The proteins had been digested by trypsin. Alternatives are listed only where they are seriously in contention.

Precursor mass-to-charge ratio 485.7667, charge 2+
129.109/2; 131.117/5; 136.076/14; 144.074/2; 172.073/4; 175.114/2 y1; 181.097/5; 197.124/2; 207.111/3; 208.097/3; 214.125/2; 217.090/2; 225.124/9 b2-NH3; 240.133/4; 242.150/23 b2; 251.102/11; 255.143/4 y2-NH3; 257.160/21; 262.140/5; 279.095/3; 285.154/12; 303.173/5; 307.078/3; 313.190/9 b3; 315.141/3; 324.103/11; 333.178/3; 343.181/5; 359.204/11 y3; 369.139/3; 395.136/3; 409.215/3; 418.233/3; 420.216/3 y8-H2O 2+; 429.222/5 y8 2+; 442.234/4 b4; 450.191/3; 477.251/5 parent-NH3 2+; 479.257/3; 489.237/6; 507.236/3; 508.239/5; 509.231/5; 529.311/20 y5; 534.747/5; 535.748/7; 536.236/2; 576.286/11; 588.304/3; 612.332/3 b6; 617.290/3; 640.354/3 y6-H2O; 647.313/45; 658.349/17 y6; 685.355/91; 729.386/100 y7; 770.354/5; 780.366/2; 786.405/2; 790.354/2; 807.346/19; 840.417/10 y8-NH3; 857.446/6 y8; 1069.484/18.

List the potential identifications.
{"LQAEGLSPR": "high, 99%"}

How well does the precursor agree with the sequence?
-5.7 ppm, based on a calculated m/z of 485.7694.